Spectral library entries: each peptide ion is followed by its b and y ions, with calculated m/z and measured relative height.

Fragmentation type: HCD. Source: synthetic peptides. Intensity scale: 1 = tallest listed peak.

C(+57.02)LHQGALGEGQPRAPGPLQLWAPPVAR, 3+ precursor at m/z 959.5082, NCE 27
175.119 (0.20) (y(1));
274.122 (0.05) (b(2));
411.181 (0.31) (b(3));
539.240 (0.25) (b(4));
539.330 (0.12) (y(5));
596.261 (0.08) (b(5));
610.367 (0.07) (y(6));
667.298 (0.12) (b(6));
738.362 (0.06) (b(14)^2+);
780.382 (0.09) (b(7));
796.446 (0.10) (y(7));
863.499 (0.18) (y(16)^2+);
920.468 (0.04) (b(18)^2+);
956.039 (0.16) (y(18)^2+);
1020.560 (0.08) (y(19)^2+);
1041.039 (0.04) (b(20)^2+);
1049.071 (0.57) (y(20)^2+);
1105.613 (0.24) (y(21)^2+);
1141.132 (0.06) (y(22)^2+);
1169.643 (1.00) (y(23)^2+);
1233.672 (0.63) (y(24)^2+);
1302.201 (0.11) (y(25)^2+);
1401.800 (0.07) (y(13))

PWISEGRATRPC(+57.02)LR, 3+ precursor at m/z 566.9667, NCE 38
175.119 (0.53) (y(1));
284.139 (0.11) (b(2));
288.203 (0.18) (y(2));
413.714 (0.07) (b(7)^2+);
448.234 (0.39) (y(3));
449.233 (0.04) (b(8)^2+);
543.801 (0.05) (y(9)^2+);
545.286 (0.06) (y(4));
608.322 (0.02) (y(10)^2+);
651.838 (0.05) (y(11)^2+);
670.320 (0.02) (b(6));
708.380 (0.11) (y(12)^2+);
801.420 (0.12) (y(13)^2+);
826.421 (1.00) (b(7))

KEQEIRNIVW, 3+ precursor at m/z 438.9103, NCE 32
205.097 (0.57) (y(1));
258.145 (0.06) (b(2));
304.166 (0.04) (y(2));
392.719 (0.17) (b(6)^2+);
449.741 (1.00) (b(7)^2+);
506.283 (0.45) (b(8)^2+);
515.246 (0.04) (b(4));
555.817 (0.10) (b(9)^2+);
784.431 (0.04) (b(6));
898.474 (0.28) (b(7));
1011.558 (0.11) (b(8))

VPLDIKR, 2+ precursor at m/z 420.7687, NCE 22
175.119 (0.03) (y(1));
197.128 (0.04) (b(2));
303.214 (0.01) (y(2));
310.213 (0.01) (b(3));
322.708 (0.04) (y(5)^2+);
371.235 (1.00) (y(6)^2+);
416.298 (0.02) (y(3));
425.239 (0.01) (b(4));
531.325 (0.07) (y(4));
538.324 (0.01) (b(5));
644.409 (0.16) (y(5));
666.419 (0.01) (b(6));
741.462 (0.11) (y(6))

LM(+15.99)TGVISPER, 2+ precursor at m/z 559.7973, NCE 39
175.119 (0.45) (y(1));
261.127 (0.28) (b(2));
304.162 (0.02) (y(2));
362.174 (0.03) (b(3));
401.214 (0.29) (y(3));
419.196 (0.02) (b(4));
488.246 (0.57) (y(4));
518.264 (0.01) (b(5));
601.330 (0.69) (y(5));
700.399 (0.20) (y(6));
757.420 (0.55) (y(7));
815.433 (0.03) (b(8));
858.468 (1.00) (y(8));
1005.503 (0.02) (y(9))

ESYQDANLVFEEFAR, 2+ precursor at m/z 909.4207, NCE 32
175.119 (0.16) (y(1));
217.082 (0.11) (b(2));
246.156 (0.12) (y(2));
380.145 (0.04) (b(3));
393.224 (0.20) (y(3));
508.204 (0.04) (b(4));
522.267 (0.29) (y(4));
623.231 (0.04) (b(5));
651.310 (0.30) (y(5));
694.268 (0.03) (b(6));
798.378 (1.00) (y(6));
897.446 (0.72) (y(7));
921.395 (0.05) (b(8));
1010.531 (0.35) (y(8));
1124.573 (0.42) (y(9));
1195.611 (0.35) (y(10));
1310.638 (0.49) (y(11));
1438.696 (0.12) (y(12));
1601.759 (0.02) (y(13))

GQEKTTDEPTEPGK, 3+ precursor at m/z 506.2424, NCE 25
147.113 (0.09) (y(1));
186.087 (0.36) (b(2));
301.187 (0.34) (y(3));
314.669 (1.00) (y(6)^2+);
430.230 (0.09) (y(4));
445.199 (0.21) (b(8)^2+);
487.227 (0.09) (y(9)^2+);
531.277 (0.27) (y(5));
628.330 (0.77) (y(6));
666.320 (0.50) (y(12)^2+);
757.373 (0.12) (y(7));
760.347 (0.30) (b(7));
889.390 (0.30) (b(8))

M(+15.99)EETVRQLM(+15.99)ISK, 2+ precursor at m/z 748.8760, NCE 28
147.113 (0.43) (y(1));
234.145 (1.00) (y(2));
277.085 (0.16) (b(2));
347.229 (0.41) (y(3));
406.128 (0.24) (b(3));
494.264 (0.16) (y(4));
502.247 (0.18) (b(8)^2+);
575.765 (0.81) (b(9)^2+);
610.837 (0.23) (y(10)^2+);
632.307 (0.22) (b(10)^2+);
675.823 (0.23) (b(11)^2+);
1003.488 (0.31) (b(8));
1091.624 (0.17) (y(9));
1150.523 (0.42) (b(9));
1220.667 (0.13) (y(10));
1263.607 (0.53) (b(10));
1350.639 (0.29) (b(11))